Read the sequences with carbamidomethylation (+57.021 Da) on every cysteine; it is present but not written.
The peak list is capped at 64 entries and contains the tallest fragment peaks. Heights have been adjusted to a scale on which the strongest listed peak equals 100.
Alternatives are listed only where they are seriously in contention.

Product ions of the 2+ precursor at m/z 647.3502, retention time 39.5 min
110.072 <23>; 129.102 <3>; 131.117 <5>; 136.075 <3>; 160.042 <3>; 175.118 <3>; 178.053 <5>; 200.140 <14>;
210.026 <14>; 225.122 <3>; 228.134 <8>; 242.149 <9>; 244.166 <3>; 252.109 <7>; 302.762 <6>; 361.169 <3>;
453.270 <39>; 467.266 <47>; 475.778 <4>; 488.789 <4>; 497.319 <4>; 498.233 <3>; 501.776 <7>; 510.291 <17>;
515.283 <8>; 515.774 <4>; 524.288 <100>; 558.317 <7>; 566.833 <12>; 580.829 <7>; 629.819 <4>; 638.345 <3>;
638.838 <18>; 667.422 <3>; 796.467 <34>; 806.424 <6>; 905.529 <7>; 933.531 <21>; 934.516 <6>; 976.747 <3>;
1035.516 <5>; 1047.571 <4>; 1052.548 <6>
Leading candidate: IQVRLGEHNID, 50%; LQVRLGEHNID, 50%
These differ only by I and L, which have the same mass.
Observed mass: 1292.686 Da
Annotation (top candidate):
524.288 → b(9)^2
467.266 → b(8)^2
796.467 → b(7)
110.072 → immonium H
933.531 → b(8)
638.838 → p-NH3^2
200.140 → int QV-CO
242.149 → b(2)
515.283 → b(9)-H2O^2
228.134 → int QV
252.109 → int HN
905.529 → a(8)
580.829 → b(10)^2
1052.548 → y(9)
1035.516 → y(9)-NH3
515.774 → b(9)-NH3^2
497.319 → b(4)
1047.571 → b(9)
225.122 → b(2)-NH3
667.422 → b(6)
498.233 → y(4)
638.345 → p-H2O^2
361.169 → y(3)

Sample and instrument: Species listed for the study: Mus musculus and Rattus norvegicus. Conditions of this sample: genotype: T178B knockdown (shRNA); treatment: affinity purification with anti-PTPRS; method: Q Exactive HF-X, HCD top25. Digestion of the proteins employed trypsin.